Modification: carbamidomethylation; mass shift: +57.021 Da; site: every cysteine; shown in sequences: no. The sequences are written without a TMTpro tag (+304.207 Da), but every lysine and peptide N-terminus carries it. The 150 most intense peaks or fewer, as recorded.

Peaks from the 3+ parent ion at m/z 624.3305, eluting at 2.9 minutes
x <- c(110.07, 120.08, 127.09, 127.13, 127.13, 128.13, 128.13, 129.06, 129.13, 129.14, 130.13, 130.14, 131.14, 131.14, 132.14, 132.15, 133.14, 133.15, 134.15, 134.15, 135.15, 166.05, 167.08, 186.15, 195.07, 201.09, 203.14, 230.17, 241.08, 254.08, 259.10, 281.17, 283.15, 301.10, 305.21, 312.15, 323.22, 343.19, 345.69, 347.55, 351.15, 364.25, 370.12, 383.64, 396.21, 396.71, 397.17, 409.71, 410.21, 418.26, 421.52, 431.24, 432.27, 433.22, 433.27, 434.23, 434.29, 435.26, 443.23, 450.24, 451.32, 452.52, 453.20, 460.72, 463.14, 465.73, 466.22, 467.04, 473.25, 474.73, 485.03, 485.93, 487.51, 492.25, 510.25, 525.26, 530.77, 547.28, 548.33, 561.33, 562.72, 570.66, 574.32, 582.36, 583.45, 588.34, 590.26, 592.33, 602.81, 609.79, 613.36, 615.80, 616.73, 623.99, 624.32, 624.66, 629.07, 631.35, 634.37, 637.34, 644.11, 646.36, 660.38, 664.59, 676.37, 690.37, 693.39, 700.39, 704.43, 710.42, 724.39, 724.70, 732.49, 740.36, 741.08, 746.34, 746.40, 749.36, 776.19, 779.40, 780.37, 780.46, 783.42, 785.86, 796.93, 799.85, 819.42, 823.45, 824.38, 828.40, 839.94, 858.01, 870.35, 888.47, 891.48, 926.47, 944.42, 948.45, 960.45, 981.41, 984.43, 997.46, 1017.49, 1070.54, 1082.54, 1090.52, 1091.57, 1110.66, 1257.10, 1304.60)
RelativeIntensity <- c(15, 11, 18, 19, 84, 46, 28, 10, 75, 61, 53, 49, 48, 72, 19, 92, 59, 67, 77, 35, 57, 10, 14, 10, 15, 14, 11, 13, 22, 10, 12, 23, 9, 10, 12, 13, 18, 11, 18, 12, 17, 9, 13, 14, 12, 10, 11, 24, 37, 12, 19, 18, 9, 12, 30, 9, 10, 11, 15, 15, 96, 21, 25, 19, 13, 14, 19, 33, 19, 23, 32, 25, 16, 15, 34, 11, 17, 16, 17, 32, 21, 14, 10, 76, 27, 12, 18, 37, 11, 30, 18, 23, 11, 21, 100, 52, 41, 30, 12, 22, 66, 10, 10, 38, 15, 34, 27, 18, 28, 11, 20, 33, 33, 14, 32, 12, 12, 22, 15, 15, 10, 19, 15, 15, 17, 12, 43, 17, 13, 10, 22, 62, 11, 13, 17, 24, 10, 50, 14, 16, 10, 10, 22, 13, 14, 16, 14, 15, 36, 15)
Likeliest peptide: QQEEEAAAQMK (confidence 99%)
Error: -2.9 ppm; Intensity explained: 37%; Backbone bonds with an ion: 9 of 10; From protein: Regulator of nonsense transcripts 2 (UPF2, Q9HAU5); Protein positions: 112-122; Protein's organism: Homo sapiens; Neutral mass: 1869.970 Da
Annotated peaks:
m/z 451.32: y1
m/z 582.36: y2
m/z 710.42: y3
m/z 433.27: b1
m/z 561.33: b2
m/z 690.37: b3
m/z 819.42: b4
m/z 948.45: b5
m/z 1090.52: b7
m/z 434.29: y1-NH3
m/z 693.39: y3-NH3
m/z 305.21: intact tag
m/z 127.13: tag reporter
m/z 127.13: tag reporter
m/z 128.13: tag reporter
m/z 128.13: tag reporter
m/z 129.13: tag reporter
m/z 129.14: tag reporter
m/z 130.13: tag reporter
m/z 130.14: tag reporter
m/z 131.14: tag reporter
m/z 131.14: tag reporter
m/z 132.14: tag reporter
m/z 132.15: tag reporter
m/z 133.14: tag reporter
m/z 133.15: tag reporter
m/z 134.15: tag reporter
m/z 134.15: tag reporter
m/z 135.15: tag reporter

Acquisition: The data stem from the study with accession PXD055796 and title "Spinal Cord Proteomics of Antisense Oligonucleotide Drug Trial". The biological source of the sample is Homo sapiens. Sample details: run type: fraction series; material: spinal cord tissue; extract: high-pH reversed-phase peptide fraction; fraction: 43. The digest was prepared with trypsin. Fragmentation was carried out by HCD, with Orbitrap Astral as the instrument.